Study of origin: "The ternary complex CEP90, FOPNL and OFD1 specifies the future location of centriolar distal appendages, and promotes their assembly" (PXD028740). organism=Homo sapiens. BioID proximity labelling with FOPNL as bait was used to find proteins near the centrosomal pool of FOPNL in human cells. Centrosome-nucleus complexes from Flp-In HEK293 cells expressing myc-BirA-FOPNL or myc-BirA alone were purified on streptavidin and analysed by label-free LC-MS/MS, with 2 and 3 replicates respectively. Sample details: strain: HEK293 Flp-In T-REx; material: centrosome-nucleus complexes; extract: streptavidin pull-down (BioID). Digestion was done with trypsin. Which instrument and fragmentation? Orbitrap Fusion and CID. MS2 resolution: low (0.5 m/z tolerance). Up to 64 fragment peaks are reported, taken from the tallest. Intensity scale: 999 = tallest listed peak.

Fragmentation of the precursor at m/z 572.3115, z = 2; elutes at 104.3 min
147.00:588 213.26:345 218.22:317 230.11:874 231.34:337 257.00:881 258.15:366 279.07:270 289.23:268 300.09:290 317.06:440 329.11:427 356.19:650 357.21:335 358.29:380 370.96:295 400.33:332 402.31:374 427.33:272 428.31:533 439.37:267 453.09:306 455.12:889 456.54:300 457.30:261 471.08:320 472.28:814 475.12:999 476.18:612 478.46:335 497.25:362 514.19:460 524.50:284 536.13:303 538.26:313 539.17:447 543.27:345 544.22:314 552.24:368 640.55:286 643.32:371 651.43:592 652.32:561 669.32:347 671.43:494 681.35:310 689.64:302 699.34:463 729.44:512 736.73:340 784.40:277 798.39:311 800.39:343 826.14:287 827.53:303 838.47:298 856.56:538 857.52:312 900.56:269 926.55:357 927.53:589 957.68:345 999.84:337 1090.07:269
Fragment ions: 147.00 y2 | 257.00 b3 | 289.23 y4 | 356.19 b4 | 455.12 b5 | 475.12 y5 | 538.26 b6-H2O | 669.32 b7 | 838.47 b8-NH3
Shortlist:
#1 AGQVVTIWAAGA: 99%
Chemical formula: C52H82N14O15 | Explained intensity: 20% | Measured neutral mass: 1142.608 Da